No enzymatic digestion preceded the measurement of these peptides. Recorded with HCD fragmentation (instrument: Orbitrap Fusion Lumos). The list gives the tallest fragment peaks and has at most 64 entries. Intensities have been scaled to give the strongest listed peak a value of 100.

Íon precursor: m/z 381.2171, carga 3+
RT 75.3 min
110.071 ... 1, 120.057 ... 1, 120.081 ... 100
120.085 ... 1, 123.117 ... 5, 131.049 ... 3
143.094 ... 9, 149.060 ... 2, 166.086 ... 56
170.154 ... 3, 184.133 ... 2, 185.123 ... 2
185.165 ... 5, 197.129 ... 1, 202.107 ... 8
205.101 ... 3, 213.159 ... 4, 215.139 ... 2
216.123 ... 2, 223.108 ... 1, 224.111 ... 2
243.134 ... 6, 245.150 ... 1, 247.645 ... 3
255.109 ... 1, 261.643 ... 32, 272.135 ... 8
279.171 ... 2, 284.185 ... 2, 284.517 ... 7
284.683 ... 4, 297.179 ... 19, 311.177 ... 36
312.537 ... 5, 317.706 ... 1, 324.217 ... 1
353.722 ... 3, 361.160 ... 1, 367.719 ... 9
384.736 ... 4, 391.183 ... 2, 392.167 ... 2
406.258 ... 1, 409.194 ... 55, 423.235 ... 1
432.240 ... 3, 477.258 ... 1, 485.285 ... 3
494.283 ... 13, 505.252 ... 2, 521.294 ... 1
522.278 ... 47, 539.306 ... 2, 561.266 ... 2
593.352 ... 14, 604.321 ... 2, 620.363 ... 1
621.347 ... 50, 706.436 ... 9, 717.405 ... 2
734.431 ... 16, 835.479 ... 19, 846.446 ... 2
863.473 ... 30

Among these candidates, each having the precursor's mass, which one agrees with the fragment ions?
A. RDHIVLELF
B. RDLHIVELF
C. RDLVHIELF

Answer: A

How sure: very strong, 99%
Assigned peaks: imm(H) = 110.071, imm(F) = 120.081, y1 = 166.086, IV-28 internal = 185.165, b3(2+) = 205.101, IV internal = 213.159, LE-28 internal = 215.139, LE internal = 243.134, b2-17 = 255.109, b4(2+) = 261.643, b2 = 272.135, y2 = 279.171, b5(2+) = 311.177, b6(2+) = 367.719, b3-18 = 391.183, b3-17 = 392.167, b3 = 409.194, b7-18(2+) = 423.235, b7(2+) = 432.240, a4 = 494.283, b4-17 = 505.252, y4 = 521.294, b4 = 522.278, a5 = 593.352, b5-17 = 604.321, y5 = 620.363, b5 = 621.347, a6 = 706.436, b6-17 = 717.405, b6 = 734.431, a7 = 835.479, b7-17 = 846.446, b7 = 863.473